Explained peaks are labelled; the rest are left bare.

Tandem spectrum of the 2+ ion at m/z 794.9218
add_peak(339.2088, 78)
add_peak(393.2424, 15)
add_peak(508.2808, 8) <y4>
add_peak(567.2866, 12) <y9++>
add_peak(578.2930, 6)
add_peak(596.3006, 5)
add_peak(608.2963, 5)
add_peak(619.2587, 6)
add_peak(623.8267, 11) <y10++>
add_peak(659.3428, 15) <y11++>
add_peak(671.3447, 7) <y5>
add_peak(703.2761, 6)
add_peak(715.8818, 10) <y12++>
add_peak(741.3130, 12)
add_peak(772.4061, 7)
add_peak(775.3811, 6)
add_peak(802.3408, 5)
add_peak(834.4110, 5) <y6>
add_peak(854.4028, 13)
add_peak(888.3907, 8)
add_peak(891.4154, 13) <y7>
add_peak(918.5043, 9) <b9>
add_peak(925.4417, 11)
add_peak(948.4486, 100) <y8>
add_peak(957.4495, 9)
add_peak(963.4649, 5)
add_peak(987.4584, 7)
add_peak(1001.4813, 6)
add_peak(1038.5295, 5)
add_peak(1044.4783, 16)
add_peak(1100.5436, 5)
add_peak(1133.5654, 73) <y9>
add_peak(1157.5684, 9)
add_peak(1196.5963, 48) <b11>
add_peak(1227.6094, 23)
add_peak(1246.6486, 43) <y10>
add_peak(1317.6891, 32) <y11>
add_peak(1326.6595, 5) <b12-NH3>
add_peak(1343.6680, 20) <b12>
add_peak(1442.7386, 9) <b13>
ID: GTLALK[Carbamidomethyl]GGYYDFVK (prob. 0.90)
Error: -0.4 ppm
Backbone bonds with an ion: 12 of 13
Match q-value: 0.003
Stretches of unproven order: G1-T2

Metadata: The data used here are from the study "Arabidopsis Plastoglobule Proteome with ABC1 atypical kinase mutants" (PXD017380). Organism of origin: Arabidopsis thaliana. Sample conditions: strain: Col-0; time: 2.5 weeks growth; medium: soil, 16 hour photoperiod. Enzyme: trypsin. The data come from Q Exactive.